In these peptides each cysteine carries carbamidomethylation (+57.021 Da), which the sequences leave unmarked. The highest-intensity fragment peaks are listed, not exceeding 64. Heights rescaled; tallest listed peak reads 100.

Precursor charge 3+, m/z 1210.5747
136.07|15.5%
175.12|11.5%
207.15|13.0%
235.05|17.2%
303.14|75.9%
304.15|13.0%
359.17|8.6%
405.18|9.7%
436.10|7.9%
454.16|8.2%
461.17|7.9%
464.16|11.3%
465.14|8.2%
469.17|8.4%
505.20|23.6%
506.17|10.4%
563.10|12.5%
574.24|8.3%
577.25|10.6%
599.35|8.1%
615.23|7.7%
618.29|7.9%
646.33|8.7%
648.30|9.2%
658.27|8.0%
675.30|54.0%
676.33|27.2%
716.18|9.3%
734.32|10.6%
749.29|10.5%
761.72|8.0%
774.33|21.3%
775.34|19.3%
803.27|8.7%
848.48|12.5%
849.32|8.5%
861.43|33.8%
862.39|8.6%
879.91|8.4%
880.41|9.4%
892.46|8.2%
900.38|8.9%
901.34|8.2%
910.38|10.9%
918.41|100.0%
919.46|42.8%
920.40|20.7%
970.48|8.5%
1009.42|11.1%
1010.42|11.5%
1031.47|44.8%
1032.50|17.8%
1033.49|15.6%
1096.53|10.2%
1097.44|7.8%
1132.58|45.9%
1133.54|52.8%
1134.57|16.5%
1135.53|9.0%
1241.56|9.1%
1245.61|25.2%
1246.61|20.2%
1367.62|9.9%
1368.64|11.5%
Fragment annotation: 136.07 immonium Y, 175.12 y1, 207.15 a2, 235.05 b2, 303.14 y2, 405.18 b4, 505.20 y4, 506.17 y4 13C, 618.29 y5, 648.30 b6, 658.27 y6-NH3, 675.30 y6, 676.33 y6 13C, 774.33 y7, 861.43 y8, 862.39 y8 13C, 879.91 b16 2+, 900.38 y9-H2O, 910.38 b8, 918.41 y9, 919.46 y9 13C, 1009.42 b9, 1031.47 y10, 1032.50 y10 13C, 1096.53 b10, 1097.44 b10 13C, 1132.58 y11, 1245.61 y12, 1246.61 y12 13C
Proposed peptide: AYLGKDDM(+15.99)VSNGYTNIFSNDYLTLGSVGISDQR
Confidence in the match: 99%
Modified residues: oxidation on M8; Formula: C157H241N41O56S; Calculated monoisotopic mass: 3628.6992 Da; Bonds covered: 18 of 32; Taxon: Trichodesmium erythraeum; Residues whose order the peaks leave open: A1-Y2, L3-G4, K5-D6, D7-M8, N11-I16, F17-Y21, S30-D31

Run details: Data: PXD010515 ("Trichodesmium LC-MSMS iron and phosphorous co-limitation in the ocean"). This sample is of Trichodesmium erythraeum IMS101 origin. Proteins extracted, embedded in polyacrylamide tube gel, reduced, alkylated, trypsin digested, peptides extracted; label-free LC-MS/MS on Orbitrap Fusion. Recorded for this sample: strain: IMS101. The peptides come from proteins digested with trypsin. The measurements were made on Orbitrap Fusion. Fragment masses are of low resolution, good to about 0.5 m/z.